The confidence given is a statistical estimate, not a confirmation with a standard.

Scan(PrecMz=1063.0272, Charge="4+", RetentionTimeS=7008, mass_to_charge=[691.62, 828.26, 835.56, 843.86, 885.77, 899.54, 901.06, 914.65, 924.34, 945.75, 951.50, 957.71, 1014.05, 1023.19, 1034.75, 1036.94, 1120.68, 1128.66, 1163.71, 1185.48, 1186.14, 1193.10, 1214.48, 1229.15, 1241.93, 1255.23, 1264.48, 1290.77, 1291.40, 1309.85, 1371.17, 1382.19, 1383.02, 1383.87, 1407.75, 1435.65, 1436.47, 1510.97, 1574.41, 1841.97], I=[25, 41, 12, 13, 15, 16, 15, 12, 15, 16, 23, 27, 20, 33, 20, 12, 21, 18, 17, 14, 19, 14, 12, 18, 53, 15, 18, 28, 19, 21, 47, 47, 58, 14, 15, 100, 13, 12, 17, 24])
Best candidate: HPDADK[Label:13C(6)15N(2)]LNVC[Carbamidomethyl]QVDIGEDEPVQIVC[Carbamidomethyl]GAPNVDAGQYVIVAK[Label:13C(6)15N(2)]
Confidence in the match: 0.60
Runners-up: something unlisted (0.40)
Ions assigned:
| m/z | ion |
|---|---|
| 1382.19 | y13 |
| 691.62 | y13++ |
| 1120.68 | b20++ |
| 1309.85 | y25-H2O++ |
| 899.54 | b8 |
| 885.77 | y8 |
| 835.56 | y16++ |

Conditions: The sample originates from Staphylococcus aureus subsp. aureus str. Newman. Enzyme used for proteolysis: trypsin. Peptides were fragmented with CID. Fragments were measured at unit resolution, so match them within 0.5 m/z.